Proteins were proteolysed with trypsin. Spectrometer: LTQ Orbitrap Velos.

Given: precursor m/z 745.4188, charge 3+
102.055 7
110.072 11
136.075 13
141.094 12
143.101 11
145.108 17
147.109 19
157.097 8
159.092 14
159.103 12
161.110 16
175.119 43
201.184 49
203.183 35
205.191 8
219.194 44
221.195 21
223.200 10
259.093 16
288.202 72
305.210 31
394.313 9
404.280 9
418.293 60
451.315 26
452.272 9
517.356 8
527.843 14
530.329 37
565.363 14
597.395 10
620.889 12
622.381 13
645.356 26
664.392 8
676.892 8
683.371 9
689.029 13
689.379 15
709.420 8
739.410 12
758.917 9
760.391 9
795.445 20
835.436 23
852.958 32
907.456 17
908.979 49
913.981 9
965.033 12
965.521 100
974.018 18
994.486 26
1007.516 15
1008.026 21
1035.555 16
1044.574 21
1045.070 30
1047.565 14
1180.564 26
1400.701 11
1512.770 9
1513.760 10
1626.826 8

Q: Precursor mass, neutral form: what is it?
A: The expression (m/z − 1.00728) × 3 evaluates to 2233.235 Da.

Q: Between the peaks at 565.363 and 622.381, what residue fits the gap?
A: gap=57.018; residue=glycine (G); residue mass=57.021

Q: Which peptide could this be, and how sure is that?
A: (+304.21)-LFGK(+304.21)WSFDDIEIR (confident)

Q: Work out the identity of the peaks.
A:
- 102.055: imm. E
- 159.092: imm. W
- 175.119: y1
- 288.202: y2
- 305.210: intact tag
- 418.293: b1
- 527.843: b4²⁺
- 530.329: y4
- 565.363: b2
- 620.889: b5²⁺
- 622.381: b3
- 645.356: y5
- 664.392: b6²⁺
- 739.410: p-H2O³⁺
- 760.391: y6
- 795.445: b8²⁺
- 835.436: y11²⁺
- 852.958: b9²⁺
- 907.456: y7
- 908.979: y12²⁺
- 965.033: b11-H2O²⁺
- 965.521: b11-NH3²⁺
- 974.018: b11²⁺
- 994.486: y8
- 1180.564: y9

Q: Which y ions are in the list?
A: y1, y2, y4, y5, y6, y7, y8, y9, y11 and y12.

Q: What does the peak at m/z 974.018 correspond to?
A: m/z 974.018 represents b11²⁺, namely the first 11 residues (LFGKWSFDDIE), charge 2+.